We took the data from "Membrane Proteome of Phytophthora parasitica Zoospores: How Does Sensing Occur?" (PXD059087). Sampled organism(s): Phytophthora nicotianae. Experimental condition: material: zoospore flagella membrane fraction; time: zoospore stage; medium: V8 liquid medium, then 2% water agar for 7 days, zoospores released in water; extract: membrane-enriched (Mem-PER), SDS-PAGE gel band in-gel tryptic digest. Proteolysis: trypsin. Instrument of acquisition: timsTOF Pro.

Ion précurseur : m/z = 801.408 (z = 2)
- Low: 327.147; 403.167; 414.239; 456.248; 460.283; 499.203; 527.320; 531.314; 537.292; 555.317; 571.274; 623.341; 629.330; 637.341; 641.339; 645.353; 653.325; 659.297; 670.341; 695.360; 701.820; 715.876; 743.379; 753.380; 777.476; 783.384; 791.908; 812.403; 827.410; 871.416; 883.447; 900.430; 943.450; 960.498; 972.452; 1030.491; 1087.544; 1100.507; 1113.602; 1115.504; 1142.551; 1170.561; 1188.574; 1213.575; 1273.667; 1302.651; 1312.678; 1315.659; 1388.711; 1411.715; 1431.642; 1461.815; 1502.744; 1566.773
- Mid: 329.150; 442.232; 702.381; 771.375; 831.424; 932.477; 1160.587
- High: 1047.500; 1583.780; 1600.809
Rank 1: VNDLLDTEGNAALEK
Confidence: 99%
Monoisotopic mass: 1600.7944 Da; Bond coverage: 12 of 14; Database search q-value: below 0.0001; Measured neutral mass: 1600.801 Da; Order not fixed by the main ion series: L13-K15
Identified fragments:
460.283	y4
531.314	y5
645.353	y6
702.381	y7
831.424	y8
932.477	y9
1047.500	y10
1160.587	y11
1273.667	y12
637.341	y12(2+)
1388.711	y13
1502.744	y14
329.150	b3
442.232	b4
555.317	b5
670.341	b6
771.375	b7
900.430	b8
1142.551	b11
1213.575	b12
653.325	b6-17
753.380	b7-18
414.239	a4
527.320	a5
456.248	internal NDLL